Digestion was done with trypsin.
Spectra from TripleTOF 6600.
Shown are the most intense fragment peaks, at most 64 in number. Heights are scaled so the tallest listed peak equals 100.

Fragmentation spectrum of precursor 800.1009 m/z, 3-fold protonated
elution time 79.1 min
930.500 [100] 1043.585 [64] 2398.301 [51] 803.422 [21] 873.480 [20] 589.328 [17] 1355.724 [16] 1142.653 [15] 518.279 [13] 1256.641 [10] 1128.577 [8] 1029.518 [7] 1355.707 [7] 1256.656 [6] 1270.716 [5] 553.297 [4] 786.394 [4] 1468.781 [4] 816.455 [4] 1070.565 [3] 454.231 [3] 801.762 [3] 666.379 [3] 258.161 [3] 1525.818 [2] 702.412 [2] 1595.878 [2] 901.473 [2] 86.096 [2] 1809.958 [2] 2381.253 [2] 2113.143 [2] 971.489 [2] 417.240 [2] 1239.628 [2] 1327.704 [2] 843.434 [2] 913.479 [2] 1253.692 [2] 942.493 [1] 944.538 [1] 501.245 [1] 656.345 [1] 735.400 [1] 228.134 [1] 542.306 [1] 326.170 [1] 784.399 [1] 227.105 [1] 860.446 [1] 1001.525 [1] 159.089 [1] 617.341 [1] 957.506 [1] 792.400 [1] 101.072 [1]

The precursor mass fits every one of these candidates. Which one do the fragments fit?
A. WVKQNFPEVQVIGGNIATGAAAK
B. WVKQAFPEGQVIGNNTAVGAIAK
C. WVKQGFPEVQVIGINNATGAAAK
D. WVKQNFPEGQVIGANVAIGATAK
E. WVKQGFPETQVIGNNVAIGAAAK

A
Matched ions (b and y): 21 for A, 2 for B, 7 for C, 6 for D and 3 for E.

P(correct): 99%
Peak labels:
86.096 imm. L/I
101.072 imm. Q
159.089 imm. W
228.134 VQ internal
258.161 a2
326.170 PEV internal
417.240 y5
454.231 PEVQ internal
542.306 b4
553.297 PEVQV internal
589.328 y7
656.345 b5
666.379 PEVQVI internal
702.412 y8
786.394 b6-NH3
803.422 b6
816.455 y9
873.480 y10
913.479 y11-NH3
930.500 y11
1001.525 a8
1029.518 b8
1043.585 y12
1128.577 b9
1142.653 y13
1239.628 b10-NH3
1253.692 y14-NH3
1256.641 b10
1270.716 y14
1355.707 b11
1468.781 b12
1525.818 b13
1595.878 y17
1809.958 b16
2113.143 y21